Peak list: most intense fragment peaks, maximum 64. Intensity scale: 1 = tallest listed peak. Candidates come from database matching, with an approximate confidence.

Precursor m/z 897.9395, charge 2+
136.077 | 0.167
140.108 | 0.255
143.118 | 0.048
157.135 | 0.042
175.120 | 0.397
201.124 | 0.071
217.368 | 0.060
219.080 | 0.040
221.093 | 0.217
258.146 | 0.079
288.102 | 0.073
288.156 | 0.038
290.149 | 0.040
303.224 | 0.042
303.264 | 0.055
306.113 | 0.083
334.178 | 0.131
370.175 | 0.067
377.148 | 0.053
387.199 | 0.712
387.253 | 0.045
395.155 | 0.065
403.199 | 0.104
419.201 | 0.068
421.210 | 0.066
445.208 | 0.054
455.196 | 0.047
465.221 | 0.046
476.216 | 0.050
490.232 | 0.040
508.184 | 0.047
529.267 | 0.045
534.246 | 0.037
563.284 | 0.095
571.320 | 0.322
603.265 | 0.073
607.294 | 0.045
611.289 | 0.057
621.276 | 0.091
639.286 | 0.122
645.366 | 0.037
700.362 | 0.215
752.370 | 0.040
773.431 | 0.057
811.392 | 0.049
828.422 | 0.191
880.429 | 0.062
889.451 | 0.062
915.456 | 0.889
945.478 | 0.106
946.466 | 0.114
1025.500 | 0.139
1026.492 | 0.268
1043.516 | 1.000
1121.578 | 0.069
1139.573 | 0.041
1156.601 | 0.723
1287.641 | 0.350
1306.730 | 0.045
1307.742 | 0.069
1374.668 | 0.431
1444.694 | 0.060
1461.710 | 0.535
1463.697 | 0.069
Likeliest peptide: YGISSMIQSQEK[+56.0262]PDR (90%)
Mods: propionylation on K12
Chemical formula: C76H123N21O27S
Theoretical neutral mass: 1793.8618 Da
Precursor mass error: +1.5 ppm
Explained intensity: 81%
Bond coverage: 13 of 14
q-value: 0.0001
Fragment annotation:
Y immonium 136.077
y1+ 175.120
int IS 201.124
int SM 219.080
b2+ 221.093
int GIS 258.146
int SSM-H2O 288.102
int ISS 288.156
y2+ 290.149
int SSM 306.113
b3+ 334.178
y3-NH3+ 370.175
y3+ 387.199
b4-H2O+ 403.199
b4+ 421.210
b5-H2O+ 490.232
int SQEK[+56.0262] 529.267
y4+ 571.320
a6+ 611.289
b6-H2O+ 621.276
b6+ 639.286
y5+ 700.362
b7+ 752.370
y6-NH3+ 811.392
y6+ 828.422
b8+ 880.429
y7+ 915.456
y8-H2O+ 1025.500
y8-NH3+ 1026.492
y8+ 1043.516
y9-NH3+ 1139.573
y9+ 1156.601
y10+ 1287.641
y11+ 1374.668
y12-NH3+ 1444.694
y12+ 1461.710

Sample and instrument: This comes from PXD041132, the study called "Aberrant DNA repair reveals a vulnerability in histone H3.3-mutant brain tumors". This one is from Homo sapiens. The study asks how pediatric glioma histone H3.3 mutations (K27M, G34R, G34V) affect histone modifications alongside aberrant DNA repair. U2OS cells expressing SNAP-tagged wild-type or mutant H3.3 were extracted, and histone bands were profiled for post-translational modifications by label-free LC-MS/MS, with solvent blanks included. Conditions of this sample: strain: U2OS; material: cells (histone gel bands from total extract). Digest: trypsin. Acquisition details: instrument Q Exactive HF, fragmentation HCD.